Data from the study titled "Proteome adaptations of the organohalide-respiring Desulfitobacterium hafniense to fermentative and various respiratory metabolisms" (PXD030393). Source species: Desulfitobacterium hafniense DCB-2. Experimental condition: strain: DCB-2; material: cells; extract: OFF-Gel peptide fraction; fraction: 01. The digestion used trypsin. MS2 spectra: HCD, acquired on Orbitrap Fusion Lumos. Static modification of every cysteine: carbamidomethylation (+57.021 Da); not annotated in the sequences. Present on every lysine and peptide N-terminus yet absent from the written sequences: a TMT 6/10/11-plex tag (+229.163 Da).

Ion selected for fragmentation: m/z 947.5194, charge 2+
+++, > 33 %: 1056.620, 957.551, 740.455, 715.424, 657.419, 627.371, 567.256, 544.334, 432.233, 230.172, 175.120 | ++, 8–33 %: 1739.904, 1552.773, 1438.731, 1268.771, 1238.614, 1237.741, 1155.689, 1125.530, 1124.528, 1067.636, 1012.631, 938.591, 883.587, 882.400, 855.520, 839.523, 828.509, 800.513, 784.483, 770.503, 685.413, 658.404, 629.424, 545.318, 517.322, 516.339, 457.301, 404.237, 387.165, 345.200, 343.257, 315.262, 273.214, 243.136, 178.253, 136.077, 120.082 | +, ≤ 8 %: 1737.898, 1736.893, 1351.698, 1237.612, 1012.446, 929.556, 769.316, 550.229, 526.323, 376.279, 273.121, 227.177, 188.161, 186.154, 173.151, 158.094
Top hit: LNSILLEISDYNDR
Confidence: 99%
Next best: none in contention
Calculated monoisotopic mass: 1893.0046 Da
Mass error: +10.3 ppm
Share of listed intensity explained: 44%
Bonds covered: 10 of 13
Taxon: Desulfitobacterium hafniense
Measured neutral mass: 1893.024 Da
Order taken from the database: S9-D10, Y11-D13
Fragment ions: 230.172 -> cleaved tag | 567.256 -> y4+ | 175.120 -> y1+ | 657.419 -> b4+ | 544.334 -> b3+ | 770.503 -> b5+ | 457.301 -> b2+ | 315.262 -> a1+ | 343.257 -> b1+ | 1012.631 -> b7+ | 136.077 -> Y immonium | 516.339 -> a3+ | 629.424 -> a4+ | 883.587 -> b6+ | 1125.530 -> y9+ isotope | 882.400 -> y7+ | 387.165 -> y3-NH3+ | 1124.528 -> y9+ | 1237.612 -> y10+ | 526.323 -> b3-H2O+ | 158.094 -> y1-NH3+ | 273.121 -> y2-NH3+ | 769.316 -> y6+ | 550.229 -> y4-NH3+